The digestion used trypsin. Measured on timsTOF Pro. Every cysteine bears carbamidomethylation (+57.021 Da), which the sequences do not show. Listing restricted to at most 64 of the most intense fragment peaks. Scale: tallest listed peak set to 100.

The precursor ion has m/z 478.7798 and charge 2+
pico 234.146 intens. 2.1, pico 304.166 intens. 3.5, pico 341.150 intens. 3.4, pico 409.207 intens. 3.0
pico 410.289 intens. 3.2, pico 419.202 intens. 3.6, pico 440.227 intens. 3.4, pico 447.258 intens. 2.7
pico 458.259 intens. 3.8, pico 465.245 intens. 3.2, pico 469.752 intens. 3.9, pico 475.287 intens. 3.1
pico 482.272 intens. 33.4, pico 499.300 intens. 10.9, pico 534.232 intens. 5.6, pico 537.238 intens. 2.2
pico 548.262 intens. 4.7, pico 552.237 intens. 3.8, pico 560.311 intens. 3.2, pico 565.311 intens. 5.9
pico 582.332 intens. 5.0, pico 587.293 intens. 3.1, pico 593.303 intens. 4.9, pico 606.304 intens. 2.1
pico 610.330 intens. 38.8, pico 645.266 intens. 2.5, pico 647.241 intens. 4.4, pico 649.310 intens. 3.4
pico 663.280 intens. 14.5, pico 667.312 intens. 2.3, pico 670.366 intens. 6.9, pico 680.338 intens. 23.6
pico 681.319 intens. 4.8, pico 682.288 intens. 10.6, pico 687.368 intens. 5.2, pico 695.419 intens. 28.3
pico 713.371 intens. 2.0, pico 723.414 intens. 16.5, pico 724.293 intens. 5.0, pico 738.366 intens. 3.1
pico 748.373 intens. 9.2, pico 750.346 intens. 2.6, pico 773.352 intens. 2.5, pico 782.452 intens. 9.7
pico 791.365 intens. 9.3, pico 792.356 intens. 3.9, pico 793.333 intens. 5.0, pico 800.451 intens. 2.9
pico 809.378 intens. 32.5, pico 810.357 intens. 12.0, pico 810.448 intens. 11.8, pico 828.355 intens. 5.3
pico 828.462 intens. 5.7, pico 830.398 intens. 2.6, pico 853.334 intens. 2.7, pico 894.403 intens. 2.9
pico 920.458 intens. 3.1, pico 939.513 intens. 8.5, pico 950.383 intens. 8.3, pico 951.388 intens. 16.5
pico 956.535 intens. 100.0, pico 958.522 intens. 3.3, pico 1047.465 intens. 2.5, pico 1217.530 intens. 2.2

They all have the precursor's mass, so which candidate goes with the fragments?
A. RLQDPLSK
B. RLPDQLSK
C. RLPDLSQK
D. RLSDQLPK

B, namely RLPDQLSK.

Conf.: secure, 99%
Marked peaks:
610.330 b5
482.272 b4
695.419 a6
723.414 b6
810.448 b7
782.452 a7
687.368 y6
582.332 a5
593.303 b5-NH3
458.259 y4-NH3
465.245 b4-NH3
475.287 y4
800.451 y7
234.146 y2